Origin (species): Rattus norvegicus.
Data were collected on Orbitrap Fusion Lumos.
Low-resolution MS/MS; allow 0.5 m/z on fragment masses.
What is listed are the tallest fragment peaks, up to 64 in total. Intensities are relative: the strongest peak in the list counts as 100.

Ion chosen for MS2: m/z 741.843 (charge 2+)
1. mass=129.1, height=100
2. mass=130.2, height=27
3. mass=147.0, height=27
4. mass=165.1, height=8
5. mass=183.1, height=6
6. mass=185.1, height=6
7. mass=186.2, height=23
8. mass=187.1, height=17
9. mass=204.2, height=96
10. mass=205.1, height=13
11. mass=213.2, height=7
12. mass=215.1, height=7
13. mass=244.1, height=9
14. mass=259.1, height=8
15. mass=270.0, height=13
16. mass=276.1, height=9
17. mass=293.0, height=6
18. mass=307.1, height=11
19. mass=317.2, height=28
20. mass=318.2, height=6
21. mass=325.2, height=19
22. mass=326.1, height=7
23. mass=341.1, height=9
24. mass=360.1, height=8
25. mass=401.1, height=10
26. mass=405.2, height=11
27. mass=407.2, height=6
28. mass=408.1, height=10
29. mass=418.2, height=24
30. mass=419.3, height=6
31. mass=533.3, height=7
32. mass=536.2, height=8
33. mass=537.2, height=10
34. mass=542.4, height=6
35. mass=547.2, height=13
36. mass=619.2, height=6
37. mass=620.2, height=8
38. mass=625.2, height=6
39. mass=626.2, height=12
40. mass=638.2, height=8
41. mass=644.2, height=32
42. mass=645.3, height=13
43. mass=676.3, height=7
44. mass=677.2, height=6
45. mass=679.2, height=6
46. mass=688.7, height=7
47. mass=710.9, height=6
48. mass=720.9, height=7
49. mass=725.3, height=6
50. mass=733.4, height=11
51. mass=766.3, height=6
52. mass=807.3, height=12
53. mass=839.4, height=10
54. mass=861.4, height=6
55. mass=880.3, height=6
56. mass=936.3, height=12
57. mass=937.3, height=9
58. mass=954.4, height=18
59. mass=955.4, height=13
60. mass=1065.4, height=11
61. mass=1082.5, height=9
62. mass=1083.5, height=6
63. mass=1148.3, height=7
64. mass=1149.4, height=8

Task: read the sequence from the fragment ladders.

The neutral mass calculated from the precursor m/z 741.843 and charge 2+ is 1481.671 Da.

In the y series, reading runs from the C-terminus and begins at water plus a proton (19.018):
y1 147.0: +128.0 = K/Q
y2 204.2: +57.2 = G
y3 317.2: +113.0 = L/I
y4 418.2: +101.0 = T
y5 547.2: +129.0 = E
y6 676.3: +129.1 = E
y7 839.4: +163.1 = Y
y8 954.4: +115.0 = D
y9 1082.5: +128.1 = K/Q
Spacing between the final y ion and MH+: 400.2 = a gap, left open

b ions, from the N-terminus, starting at a proton (1.007):
b? 183.1: +182.1 = a gap, left open
b? 270.0: +86.9 = S
b? 401.1: +131.1 = M
b? 644.2: +243.1 = a gap that could be D + K/Q, or E + N, or G + W, or R + S
b? 807.3: +163.1 = Y
b? 936.3: +129.0 = E
b? 1065.4: +129.1 = E

From these steps alone: <gap 182.1>SM(K/Q)DYEETLG(K/Q). Read L as L or I.

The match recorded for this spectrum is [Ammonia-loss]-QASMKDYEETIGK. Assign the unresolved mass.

Gap 182.1 -> [Ammonia-loss]-QA (182.069)
Peptide mass: 1481.671 Da (calculated).

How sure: firm
Interpreted peaks:
y1	147.0
y2	204.2
y3	317.2
y4	418.2
y5	547.2
y6	676.3
y7	839.4
y8	954.4
y9	1082.5
b2	183.1
b3	270.0
b4	401.1
b6	644.2
b7	807.3
b8	936.3
b9	1065.4
y1-H2O	129.1
y2-H2O	186.2
b2-H2O	165.1
b6-H2O	626.2
b10-H2O	1148.3
b10-NH3	1149.4
y4 M+1	419.3
b6 M+1	645.3
b8 M+1	937.3
y8 M+1	955.4
y9 M+1	1083.5